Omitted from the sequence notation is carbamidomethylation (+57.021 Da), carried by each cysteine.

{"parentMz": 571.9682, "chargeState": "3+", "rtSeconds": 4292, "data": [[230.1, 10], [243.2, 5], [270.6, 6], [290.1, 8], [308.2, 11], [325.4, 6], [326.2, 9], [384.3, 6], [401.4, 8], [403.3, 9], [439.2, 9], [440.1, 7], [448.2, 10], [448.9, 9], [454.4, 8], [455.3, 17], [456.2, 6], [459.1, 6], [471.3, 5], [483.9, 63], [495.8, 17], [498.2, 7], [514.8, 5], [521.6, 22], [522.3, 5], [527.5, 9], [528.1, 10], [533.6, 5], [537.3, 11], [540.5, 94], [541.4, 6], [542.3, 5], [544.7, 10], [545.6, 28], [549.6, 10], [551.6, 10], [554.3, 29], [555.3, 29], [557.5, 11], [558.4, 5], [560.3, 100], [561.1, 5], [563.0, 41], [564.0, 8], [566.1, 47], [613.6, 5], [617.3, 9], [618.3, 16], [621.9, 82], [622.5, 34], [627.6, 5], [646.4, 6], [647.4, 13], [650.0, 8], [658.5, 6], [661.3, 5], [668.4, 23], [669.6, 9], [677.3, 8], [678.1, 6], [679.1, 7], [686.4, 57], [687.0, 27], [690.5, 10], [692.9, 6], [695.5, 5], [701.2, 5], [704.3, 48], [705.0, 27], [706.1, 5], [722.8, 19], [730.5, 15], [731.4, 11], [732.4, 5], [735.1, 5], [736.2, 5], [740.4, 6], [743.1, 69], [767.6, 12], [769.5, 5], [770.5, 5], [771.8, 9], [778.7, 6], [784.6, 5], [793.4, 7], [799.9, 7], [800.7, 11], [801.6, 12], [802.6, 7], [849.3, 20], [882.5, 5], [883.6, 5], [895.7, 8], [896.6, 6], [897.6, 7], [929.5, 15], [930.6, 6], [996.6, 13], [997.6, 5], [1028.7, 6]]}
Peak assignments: 290.1 is y2 | 403.3 is y3 | 668.4 is y5 | 767.6 is y6 | 895.7 is y7 | 448.2 is y7++ | 483.9 is y8++ | 621.9 is y10++ | 686.4 is y11++ | 743.1 is y12++ | 495.8 is y12+++ | 793.4 is y13++ | 230.1 is b2 | 326.2 is b3-NH3 | 455.3 is b4-NH3 | 617.3 is b5-H2O | 618.3 is b5-NH3 | 929.5 is b8-H2O | 647.4 is b11-H2O++ | 540.5 is y9++ or y4 | 566.1 is precursor-H2O+++ | 456.2 is b4-NH3 isotope | 669.6 is y5 isotope | 930.6 is b8-H2O isotope
Best candidate: QTIEYLAQVQHIRD
Confidence: very strong
Formula: C75H120N22O24
Intensity explained: 41%
Backbone bonds with an ion: 10 of 13
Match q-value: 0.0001
Organism: Staphylococcus aureus
Observed mass: 1712.883 Da

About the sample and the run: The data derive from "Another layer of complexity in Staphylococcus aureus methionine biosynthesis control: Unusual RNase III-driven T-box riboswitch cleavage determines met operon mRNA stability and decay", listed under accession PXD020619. Species: Staphylococcus aureus subsp. aureus str. Newman. Sample conditions: strain: Newman; material: cells; medium: chemically defined medium without methionine; treatment: methionine addition after methionine deprivation; dose: 10 mM methionine; time: 240 min after methionine addition; method: Orbitrap Elite, label-free. Enzyme used for proteolysis: trypsin. Acquired with CID fragmentation. MS2 resolution: low (0.5 m/z tolerance).